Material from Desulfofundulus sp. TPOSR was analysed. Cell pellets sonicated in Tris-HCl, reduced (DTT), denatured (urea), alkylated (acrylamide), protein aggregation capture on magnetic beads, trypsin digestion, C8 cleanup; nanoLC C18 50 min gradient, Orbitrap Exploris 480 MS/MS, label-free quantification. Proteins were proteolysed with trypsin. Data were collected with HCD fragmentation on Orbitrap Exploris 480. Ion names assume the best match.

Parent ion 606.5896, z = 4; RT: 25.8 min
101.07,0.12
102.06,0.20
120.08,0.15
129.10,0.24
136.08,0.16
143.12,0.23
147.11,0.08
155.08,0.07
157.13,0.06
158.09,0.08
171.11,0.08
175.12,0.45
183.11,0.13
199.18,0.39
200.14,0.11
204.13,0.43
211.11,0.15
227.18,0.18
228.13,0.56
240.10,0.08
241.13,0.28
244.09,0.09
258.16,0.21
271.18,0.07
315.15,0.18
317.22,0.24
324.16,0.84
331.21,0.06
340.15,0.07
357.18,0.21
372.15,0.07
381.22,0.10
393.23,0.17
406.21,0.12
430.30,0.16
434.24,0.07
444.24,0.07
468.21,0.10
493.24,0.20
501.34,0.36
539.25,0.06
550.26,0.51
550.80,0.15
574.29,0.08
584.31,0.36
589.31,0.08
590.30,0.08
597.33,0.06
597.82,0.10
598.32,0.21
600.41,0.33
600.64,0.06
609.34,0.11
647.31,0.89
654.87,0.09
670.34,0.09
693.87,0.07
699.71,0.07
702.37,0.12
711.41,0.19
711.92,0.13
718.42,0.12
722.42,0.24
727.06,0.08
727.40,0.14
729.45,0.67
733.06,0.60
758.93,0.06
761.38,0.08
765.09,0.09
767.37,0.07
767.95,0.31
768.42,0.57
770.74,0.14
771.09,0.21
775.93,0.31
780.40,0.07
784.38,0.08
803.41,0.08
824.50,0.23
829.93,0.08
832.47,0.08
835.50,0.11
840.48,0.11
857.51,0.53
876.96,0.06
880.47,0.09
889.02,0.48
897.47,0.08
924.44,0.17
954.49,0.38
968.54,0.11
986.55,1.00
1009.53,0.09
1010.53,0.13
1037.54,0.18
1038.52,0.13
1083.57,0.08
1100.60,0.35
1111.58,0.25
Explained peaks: 102.06 (imm. E), 158.09 (y1-NH3), 175.12 (y1), 199.18 (a2), 227.18 (b2), 315.15 (y7-H2O(2+)), 324.16 (y7(2+)), 406.21 (y4), 493.24 (y5), 550.26 (y6), 647.31 (y7), 693.87 (y13(2+)), 718.42 (b14(2+)), 733.06 (y22(3+)), 767.95 (b15(2+)), 824.50 (b16(2+)), 889.02 (b17(2+))
Leading candidate: ILTGGPVKVGDRIEVLEPGSSSGR
How sure: 90%
PTMs: none
Monoisotopic mass: 2422.3180 Da
Matched intensity: 29%
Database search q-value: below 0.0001
Neutral mass: 2422.329 Da
Likely interfering peptide: GLM(+15.99)TTVHSYTNDQQILDLPHK [z=4] - 147.11 (y1), 171.11 (b2), 381.22 (y3), 609.34 (y5), 722.42 (y6), 835.50 (y7)